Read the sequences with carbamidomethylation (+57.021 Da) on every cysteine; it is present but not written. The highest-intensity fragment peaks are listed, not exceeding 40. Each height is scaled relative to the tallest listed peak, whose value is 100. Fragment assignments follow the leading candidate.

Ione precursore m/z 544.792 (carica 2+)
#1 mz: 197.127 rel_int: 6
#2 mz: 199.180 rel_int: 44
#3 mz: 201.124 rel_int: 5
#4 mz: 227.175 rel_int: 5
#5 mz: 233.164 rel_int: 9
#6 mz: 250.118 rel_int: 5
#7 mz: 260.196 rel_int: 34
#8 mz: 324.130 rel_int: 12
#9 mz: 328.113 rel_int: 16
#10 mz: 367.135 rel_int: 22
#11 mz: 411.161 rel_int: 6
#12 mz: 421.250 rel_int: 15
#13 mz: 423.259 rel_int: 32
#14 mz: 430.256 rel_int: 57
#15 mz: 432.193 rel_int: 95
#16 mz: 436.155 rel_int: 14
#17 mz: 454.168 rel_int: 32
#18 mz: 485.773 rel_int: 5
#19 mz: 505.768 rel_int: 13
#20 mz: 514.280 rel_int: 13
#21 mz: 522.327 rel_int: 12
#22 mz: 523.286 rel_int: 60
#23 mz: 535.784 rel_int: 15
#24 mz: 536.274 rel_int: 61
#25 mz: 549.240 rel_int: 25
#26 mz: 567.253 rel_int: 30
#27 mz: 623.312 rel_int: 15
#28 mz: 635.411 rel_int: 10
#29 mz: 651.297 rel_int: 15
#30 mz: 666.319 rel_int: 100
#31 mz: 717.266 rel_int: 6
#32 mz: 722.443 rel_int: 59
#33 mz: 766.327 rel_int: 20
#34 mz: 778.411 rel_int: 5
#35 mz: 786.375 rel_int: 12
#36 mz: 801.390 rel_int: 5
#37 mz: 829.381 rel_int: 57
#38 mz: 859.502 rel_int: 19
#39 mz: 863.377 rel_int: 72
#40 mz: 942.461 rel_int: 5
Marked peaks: 260.196 is y2 +LK; 423.259 is y3 +Y; 522.327 is y4 +V; 635.411 is y5 +I; 722.443 is y6 +S; 859.502 is y7 +H; 430.256 is y7^2; 367.135 is b3 +(carb)-GEH; 454.168 is b4 +S; 567.253 is b5 +I; 666.319 is b6 +V; 829.381 is b7 +Y; 942.461 is b8 +L; 421.250 is y7-H2O^2; 485.773 is y8-H2O^2; 436.155 is b4-H2O; 549.240 is b5-H2O; 801.390 is a7; 535.784 is p-H2O^2; 536.274 is p-NH3^2; 201.124 is SI internal
Sequence: (carb)-GEHSIVYLK - high
PTMs: carbamylation on the N-terminus; Calculated mass: 1087.5662 Da; Protein's organism: Homo sapiens

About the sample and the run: The biological source of the sample is Homo sapiens. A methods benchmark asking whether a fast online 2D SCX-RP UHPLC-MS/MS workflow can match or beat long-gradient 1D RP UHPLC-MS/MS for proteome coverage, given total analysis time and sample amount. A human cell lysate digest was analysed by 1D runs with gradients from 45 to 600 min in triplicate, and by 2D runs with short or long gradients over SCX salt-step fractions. Recorded for this sample: material: cell lysate tryptic digest; method: 1D RP UHPLC-MS/MS, 600 min gradient. Proteolysis was carried out with trypsin. The fragmentation method was HCD.